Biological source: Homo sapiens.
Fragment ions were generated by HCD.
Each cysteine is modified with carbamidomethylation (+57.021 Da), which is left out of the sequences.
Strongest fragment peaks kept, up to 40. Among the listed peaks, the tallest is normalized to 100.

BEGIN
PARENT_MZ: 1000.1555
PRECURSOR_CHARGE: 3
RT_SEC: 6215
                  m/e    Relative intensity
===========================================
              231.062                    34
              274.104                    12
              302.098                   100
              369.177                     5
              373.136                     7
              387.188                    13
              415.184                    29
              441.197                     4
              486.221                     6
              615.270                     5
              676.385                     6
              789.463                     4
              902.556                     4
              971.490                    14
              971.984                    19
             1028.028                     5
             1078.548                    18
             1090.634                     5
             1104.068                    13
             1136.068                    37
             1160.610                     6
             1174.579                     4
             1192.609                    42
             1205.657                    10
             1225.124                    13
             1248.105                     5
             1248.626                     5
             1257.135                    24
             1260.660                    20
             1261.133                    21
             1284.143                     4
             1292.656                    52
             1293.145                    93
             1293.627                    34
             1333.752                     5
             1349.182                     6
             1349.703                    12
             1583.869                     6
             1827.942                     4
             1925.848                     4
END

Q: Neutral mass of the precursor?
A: First m/z − 1.00728, then × 3: 2997.445 Da.

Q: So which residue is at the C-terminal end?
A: R (arginine).

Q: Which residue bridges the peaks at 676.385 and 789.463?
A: Gap 113.078: leucine or isoleucine (L/I), residue mass 113.084.

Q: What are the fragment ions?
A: 231.06 b2, 274.10 a3, 302.10 b3, 387.19 a4, 415.18 b4, 486.22 b5, 615.27 b6, 676.39 y5, 789.46 y6, 902.56 y7, 971.49 y16 2+, 971.98 y16 2+ isotope, 1028.03 y17 2+, 1078.55 y18 2+, 1090.63 y9, 1104.07 y19-CH4SO 2+, 1136.07 y19 2+, 1160.61 y20-CH4SO 2+, 1192.61 y20 2+, 1205.66 y10, 1225.12 y21-CH4SO 2+, 1248.11 y21-H2O 2+, 1248.63 y21-NH3 2+, 1257.14 y21 2+, 1284.14 y22-NH3 2+, 1292.66 y22 2+, 1333.75 y11, 1349.18 y23 2+, 1583.87 y13, 1827.94 y15

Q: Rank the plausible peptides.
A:
* DDAIAELDTLNEDSYKDSTLIM(ox)QLLR	almost certain

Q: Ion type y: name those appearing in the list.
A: y5, y6, y7, y9, y10, y11, y13, y15, y16, y17, y18, y19, y20, y21, y22 and y23.